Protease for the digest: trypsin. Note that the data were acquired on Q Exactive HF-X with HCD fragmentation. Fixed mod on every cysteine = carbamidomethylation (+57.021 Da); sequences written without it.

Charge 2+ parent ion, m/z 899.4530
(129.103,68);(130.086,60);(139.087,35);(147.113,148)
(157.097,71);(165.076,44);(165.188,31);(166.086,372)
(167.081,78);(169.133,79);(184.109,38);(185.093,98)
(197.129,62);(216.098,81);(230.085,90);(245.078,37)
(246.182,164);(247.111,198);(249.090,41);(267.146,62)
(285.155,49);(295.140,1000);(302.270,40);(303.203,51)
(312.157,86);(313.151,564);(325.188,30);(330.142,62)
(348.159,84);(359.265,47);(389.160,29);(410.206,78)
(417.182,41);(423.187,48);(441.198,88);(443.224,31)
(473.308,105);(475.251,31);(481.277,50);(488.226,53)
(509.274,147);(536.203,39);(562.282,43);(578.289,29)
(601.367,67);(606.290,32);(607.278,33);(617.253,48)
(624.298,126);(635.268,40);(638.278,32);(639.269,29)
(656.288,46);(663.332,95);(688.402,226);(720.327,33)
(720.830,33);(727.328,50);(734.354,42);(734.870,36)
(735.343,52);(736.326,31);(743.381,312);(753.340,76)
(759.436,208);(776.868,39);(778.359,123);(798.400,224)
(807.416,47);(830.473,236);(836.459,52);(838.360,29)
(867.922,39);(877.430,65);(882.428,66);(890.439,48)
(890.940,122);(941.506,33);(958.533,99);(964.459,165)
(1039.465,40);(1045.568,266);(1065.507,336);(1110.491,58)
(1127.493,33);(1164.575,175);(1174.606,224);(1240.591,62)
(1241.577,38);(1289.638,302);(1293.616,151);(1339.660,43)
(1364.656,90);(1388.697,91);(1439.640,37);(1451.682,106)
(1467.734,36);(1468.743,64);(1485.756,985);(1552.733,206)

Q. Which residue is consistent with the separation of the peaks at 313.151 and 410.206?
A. With a residue mass of 97.053, proline (P) matches the gap of 97.055.

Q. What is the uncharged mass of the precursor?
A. First m/z − 1.00728, then × 2: 1796.891 Da.

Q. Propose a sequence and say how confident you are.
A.
  PSQPVDESQAASQNIVK, 99%

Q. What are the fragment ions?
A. 129.103 y1-H2O, 130.086 y1-NH3, 147.113 y1, 157.097 a2, 167.081 b2-H2O, 169.133 int(PV-CO), 185.093 b2, 197.129 int(PV), 216.098 int(SQ), 245.078 int(DE), 246.182 y2, 285.155 a3, 295.140 b3-H2O, 312.157 int(PVD), 313.151 b3, 325.188 int(QPV), 330.142 int(SQN), 359.265 y3, 410.206 b4, 441.198 int(PVDE), 443.224 int(SQNI), 473.308 y4, 481.277 a5, 509.274 b5, 601.367 y5, 606.290 b6-H2O, 607.278 b6-NH3, 624.298 b6, 656.288 int(PVDESQ), 688.402 y6, 734.870 y14-NH3²⁺, 743.381 y14²⁺, 753.340 b7, 759.436 y7, 798.400 y15-H2O²⁺, 807.416 y15²⁺, 830.473 y8, 890.439 parent-H2O²⁺, 890.940 parent-NH3²⁺, 941.506 y9-NH3, 958.533 y9, 1039.465 b10, 1045.568 y10, 1174.606 y11, 1289.638 y12, 1388.697 y13, 1439.640 b14, 1467.734 y14-H2O, 1468.743 y14-NH3, 1485.756 y14, 1552.733 b15

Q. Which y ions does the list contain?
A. y1, y2, y3, y4, y5, y6, y7, y8, y9, y10, y11, y12, y13, y14 and y15.